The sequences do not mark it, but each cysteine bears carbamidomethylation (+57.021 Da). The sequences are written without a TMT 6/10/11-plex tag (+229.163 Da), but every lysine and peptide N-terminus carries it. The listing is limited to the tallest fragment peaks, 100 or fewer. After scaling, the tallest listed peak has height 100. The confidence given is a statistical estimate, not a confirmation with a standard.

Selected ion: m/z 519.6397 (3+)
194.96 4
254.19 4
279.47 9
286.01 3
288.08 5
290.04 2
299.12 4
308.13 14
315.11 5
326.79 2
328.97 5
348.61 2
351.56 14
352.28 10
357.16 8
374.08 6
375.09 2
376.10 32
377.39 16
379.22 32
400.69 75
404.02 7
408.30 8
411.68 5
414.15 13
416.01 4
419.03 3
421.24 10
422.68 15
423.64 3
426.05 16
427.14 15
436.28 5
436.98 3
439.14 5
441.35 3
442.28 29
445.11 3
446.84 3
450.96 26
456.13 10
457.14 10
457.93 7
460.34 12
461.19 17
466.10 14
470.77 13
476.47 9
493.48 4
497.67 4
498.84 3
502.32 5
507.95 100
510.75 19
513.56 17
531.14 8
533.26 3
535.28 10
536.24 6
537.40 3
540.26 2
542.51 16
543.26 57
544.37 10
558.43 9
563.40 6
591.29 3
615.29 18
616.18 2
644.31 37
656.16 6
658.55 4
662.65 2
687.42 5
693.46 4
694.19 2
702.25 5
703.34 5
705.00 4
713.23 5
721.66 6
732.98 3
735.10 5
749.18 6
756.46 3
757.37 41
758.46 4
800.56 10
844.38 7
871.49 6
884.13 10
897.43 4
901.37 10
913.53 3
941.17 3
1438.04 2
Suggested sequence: STIIISGIS[+79.9663]K, 99%
Modified residues: phosphorylation on S9 | Calculated mass: 1555.8992 Da | Error: -1.2 ppm | Bond coverage: 7 of 9 | Protein's organism: Homo sapiens | Neutral mass: 1555.897 Da | Order not shown by the fragments: S1-I3
Interpreted peaks: y1 at 376.10, y2 at 543.26, y3 at 656.16, y4 at 713.23, y4(2+) at 357.16, y5 at 800.56, y5(2+) at 400.69, y6 at 913.53, y6(2+) at 457.14, b3 at 531.14, b4 at 644.31, b5 at 757.37, b5(2+) at 379.22, b6 at 844.38, b6(2+) at 422.68, b7 at 901.37, b8(2+) at 507.95, b9(2+) at 591.29, y2-98 at 445.11, y3-98 at 558.43, y4-98 at 615.29, y4-98(2+) at 308.13, y5-98 at 702.25, y5-98(2+) at 351.56, y6-98(2+) at 408.30, b7-18(2+) at 442.28, b9-98(2+) at 542.51, y2 M+1 at 544.37, y4-98 M+1 at 616.18, b5 M+1 at 758.46

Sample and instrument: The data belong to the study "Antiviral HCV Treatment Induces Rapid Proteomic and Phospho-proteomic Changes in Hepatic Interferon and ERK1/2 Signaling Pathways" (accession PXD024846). Organism: Homo sapiens. Experimental condition: material: liver biopsy; clinical group: chronic hepatitis C virus infection; treatment: before and after direct-acting antiviral therapy mixed in TMT plex. The instrument was Orbitrap Fusion. Low-resolution MS/MS; allow 0.5 m/z on fragment masses.